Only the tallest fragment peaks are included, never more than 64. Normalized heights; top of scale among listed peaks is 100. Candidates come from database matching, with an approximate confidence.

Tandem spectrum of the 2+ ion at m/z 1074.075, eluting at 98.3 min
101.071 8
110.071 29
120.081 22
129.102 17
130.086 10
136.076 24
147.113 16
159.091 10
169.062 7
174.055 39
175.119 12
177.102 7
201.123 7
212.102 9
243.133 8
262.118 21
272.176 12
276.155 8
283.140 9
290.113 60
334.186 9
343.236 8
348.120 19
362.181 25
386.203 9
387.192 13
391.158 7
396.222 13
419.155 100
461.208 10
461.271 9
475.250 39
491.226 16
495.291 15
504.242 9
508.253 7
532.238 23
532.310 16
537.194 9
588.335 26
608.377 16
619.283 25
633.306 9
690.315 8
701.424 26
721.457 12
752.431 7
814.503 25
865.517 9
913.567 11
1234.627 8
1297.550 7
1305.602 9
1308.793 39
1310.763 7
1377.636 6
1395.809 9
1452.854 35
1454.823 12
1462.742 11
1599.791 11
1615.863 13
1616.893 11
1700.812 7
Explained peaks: 147.113 is y1 +K, 276.155 is y2 +E, 475.250 is y4 +AQ, 588.335 is y5 +I, 701.424 is y6 +L, 814.503 is y7 +L, 913.567 is y8 +V, 1308.793 is y12, 1395.809 is y13 +S, 1452.854 is y14 +G, 290.113 is b2 +AW(+31.99), 419.155 is b3 +E, 532.238 is b4 +L, 129.102 is y1-18, 130.086 is y1-17, 386.203 is y3-18, 387.192 is y3-17, 262.118 is a2, 391.158 is a3, 504.242 is a4, 212.102 is internal-PN, 243.133 is internal-EL, 283.140 is internal-PNA, 348.120 is internal-W(+31.99)E, 396.222 is internal-PNAL, 495.291 is internal-PNALV, 608.377 is internal-PNALVL, 101.071 is imm Q, 136.076 is imm Y, 159.091 is imm W
Candidates:
1. AW(+31.99)ELYGSPNALVLLIAQEK	90%
Modifications: dioxidation on W2 | Elemental formula: C99H155N23O30 | Calculated monoisotopic mass: 2146.1310 Da | Taxon: Homo sapiens | Order not fixed by the main ion series: A1-W2, P8-L11, A16-Q17

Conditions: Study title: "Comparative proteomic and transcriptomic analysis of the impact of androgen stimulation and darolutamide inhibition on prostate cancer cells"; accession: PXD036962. Sample source (organism): Homo sapiens. Androgen-sensitive VCaP prostate cancer cells were stimulated with the synthetic androgen R1881 and treated with the AR antagonist darolutamide, and profiled by label-free proteomics at two time points. The study compares protein responses with transcript responses to androgen stimulation and AR inhibition. Conditions of this sample: strain: VCaP; material: prostate cancer cell line. Enzyme: trypsin. Acquired on Q Exactive Plus with HCD.